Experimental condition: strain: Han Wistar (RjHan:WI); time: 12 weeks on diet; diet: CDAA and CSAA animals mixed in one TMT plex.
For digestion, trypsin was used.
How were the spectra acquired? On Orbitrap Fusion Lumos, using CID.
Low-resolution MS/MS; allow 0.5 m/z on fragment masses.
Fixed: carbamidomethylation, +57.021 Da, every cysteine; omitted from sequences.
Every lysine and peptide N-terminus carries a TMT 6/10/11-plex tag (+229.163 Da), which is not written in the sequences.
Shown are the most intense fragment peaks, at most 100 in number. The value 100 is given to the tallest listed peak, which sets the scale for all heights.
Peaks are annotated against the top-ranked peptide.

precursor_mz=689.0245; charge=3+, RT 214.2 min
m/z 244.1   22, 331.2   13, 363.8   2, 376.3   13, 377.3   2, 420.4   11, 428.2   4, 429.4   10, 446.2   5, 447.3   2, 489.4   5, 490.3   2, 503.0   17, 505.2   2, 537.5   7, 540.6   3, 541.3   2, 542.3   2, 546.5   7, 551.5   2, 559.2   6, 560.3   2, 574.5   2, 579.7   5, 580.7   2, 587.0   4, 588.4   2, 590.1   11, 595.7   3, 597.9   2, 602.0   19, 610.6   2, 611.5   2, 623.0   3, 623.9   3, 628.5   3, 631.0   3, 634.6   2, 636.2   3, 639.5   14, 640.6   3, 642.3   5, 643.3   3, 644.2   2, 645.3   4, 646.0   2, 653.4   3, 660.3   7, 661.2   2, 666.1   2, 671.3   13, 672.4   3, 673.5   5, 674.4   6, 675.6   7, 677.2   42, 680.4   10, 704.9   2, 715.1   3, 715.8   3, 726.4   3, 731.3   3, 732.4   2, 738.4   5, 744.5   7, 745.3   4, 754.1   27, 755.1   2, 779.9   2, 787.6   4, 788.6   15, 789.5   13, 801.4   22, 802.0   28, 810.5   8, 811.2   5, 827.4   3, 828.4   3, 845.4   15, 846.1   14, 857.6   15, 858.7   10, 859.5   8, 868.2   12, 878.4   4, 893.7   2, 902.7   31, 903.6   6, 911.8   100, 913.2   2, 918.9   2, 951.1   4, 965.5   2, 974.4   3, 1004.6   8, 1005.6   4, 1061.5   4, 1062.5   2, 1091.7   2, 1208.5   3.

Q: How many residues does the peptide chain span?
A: It contains 18 residues.

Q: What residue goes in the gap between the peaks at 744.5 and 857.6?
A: With a residue mass of 113.1, leucine or isoleucine (L/I) matches the gap of 113.1.

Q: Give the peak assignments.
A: y_2 +PQ = 244.1; y_3 +S = 331.2; y_4 +D = 446.2; y_5 +L = 559.2; y_6 +T = 660.3; y_7 +Q = 788.6; y_8 +G = 845.4; y_9 +E = 974.4; y_10 +S = 1061.5; y_11 +F = 1208.5; b_6 = 744.5; b_7 +I = 857.6; b_8 +F = 1004.6; b_8++ = 503.0; b_9 +S = 1091.7; b_11++ +EG = 639.5; b_13++ +QT = 754.1; b_14++ +L = 810.5; b_15++ +D = 868.2; b_16++ +S = 911.8; y_4-H2O = 428.2; y_5-H2O = 541.3; y_6-H2O = 642.3; y_8-H2O = 827.4; b_6-H2O = 726.4; b_10-H2O++ = 602.0; b_14-H2O++ = 801.4; b_16-H2O++ = 902.7; y_4 isotope = 447.3; y_5 isotope = 560.3; y_6 isotope = 661.2; b_7 isotope = 858.7; b_8 isotope = 1005.6; y_10 isotope = 1062.5

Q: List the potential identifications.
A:
1. AALSATIFSEGQTLDSPQ 0.99

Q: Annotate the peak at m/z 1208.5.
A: The identity of the m/z 1208.5 peak is y_11: the last 11 residues (FSEGQTLDSPQ), charge 1+.

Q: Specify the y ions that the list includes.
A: y2, y3, y4, y5, y6, y7, y8, y9, y10 and y11.

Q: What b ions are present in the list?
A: b6, b7, b8, b9, b11, b13, b14, b15 and b16.

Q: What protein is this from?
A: Methylthioribose-1-phosphate isomerase (Mri1, Q5HZE4), residues 351 to 368; the same sequence is also encoded elsewhere (other genes: 1).